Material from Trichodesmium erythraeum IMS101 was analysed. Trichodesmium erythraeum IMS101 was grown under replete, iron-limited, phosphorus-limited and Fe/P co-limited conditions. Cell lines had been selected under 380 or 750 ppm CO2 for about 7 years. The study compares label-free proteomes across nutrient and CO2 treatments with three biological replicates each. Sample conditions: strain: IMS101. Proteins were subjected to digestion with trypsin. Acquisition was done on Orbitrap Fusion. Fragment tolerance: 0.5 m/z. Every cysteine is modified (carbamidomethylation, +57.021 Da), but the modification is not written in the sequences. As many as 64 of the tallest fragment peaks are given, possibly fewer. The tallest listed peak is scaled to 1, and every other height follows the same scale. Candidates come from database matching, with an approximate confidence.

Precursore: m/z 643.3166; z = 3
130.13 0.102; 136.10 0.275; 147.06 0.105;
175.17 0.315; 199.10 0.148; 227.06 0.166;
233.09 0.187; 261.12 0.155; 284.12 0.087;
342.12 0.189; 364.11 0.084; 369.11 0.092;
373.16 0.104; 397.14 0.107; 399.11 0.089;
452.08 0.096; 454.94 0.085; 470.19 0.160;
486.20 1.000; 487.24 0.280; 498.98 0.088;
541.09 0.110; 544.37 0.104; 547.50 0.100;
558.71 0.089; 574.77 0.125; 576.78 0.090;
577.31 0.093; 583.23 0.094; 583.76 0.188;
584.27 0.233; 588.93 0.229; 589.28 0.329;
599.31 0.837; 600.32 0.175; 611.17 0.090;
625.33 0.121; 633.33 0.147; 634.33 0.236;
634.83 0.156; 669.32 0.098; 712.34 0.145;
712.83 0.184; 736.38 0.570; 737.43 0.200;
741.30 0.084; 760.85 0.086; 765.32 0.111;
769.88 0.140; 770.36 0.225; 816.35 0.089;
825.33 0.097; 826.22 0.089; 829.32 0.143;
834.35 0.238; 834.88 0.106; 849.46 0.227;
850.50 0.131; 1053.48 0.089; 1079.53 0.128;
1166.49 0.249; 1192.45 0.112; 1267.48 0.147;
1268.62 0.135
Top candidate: YPEN[Deamidated]GVTSTELHLPVDR (probable)
PTMs: deamidation on N4 | Formula: C84H130N22O30 | Theoretical neutral mass: 1926.9323 Da | Error: -2.3 ppm | Intensity explained: 55% | Protein: Cytochrome c oxidase subunit 2 (Tery_0278, Q119R4) | Residues: 164-180 | Species: Trichodesmium erythraeum | Precursor neutral mass: 1926.928 Da | Residues the ladder does not order: G5-V6, T9-E10, P14-D16
Ion assignments:
130.13 0.102 = ?; 136.10 0.275 = immonium Y; 147.06 0.105 = ?;
175.17 0.315 = y1; 199.10 0.148 = ?; 227.06 0.166 = ?;
233.09 0.187 = a2; 261.12 0.155 = b2; 284.12 0.087 = ?;
342.12 0.189 = ?; 364.11 0.084 = ?; 369.11 0.092 = ?;
373.16 0.104 = ?; 397.14 0.107 = ?; 399.11 0.089 = ?;
452.08 0.096 = ?; 454.94 0.085 = ?; 470.19 0.160 = ?;
486.20 1.000 = y4; 487.24 0.280 = y4 isotope; 498.98 0.088 = ?;
541.09 0.110 = ?; 544.37 0.104 = ?; 547.50 0.100 = ?;
558.71 0.089 = ?; 574.77 0.125 = ?; 576.78 0.090 = ?;
577.31 0.093 = ?; 583.23 0.094 = ?; 583.76 0.188 = ?;
584.27 0.233 = y10++; 588.93 0.229 = ?; 589.28 0.329 = y16+++;
599.31 0.837 = y5; 600.32 0.175 = y5 isotope; 611.17 0.090 = ?;
625.33 0.121 = ?; 633.33 0.147 = ?; 634.33 0.236 = y11++;
634.83 0.156 = ?; 669.32 0.098 = ?; 712.34 0.145 = y13++;
712.83 0.184 = ?; 736.38 0.570 = y6; 737.43 0.200 = y6 isotope;
741.30 0.084 = ?; 760.85 0.086 = ?; 765.32 0.111 = ?;
769.88 0.140 = y14++; 770.36 0.225 = ?; 816.35 0.089 = ?;
825.33 0.097 = ?; 826.22 0.089 = ?; 829.32 0.143 = ?;
834.35 0.238 = y15++; 834.88 0.106 = ?; 849.46 0.227 = y7;
850.50 0.131 = y7 isotope; 1053.48 0.089 = ?; 1079.53 0.128 = y9;
1166.49 0.249 = y10; 1192.45 0.112 = b11; 1267.48 0.147 = ?;
1268.62 0.135 = ?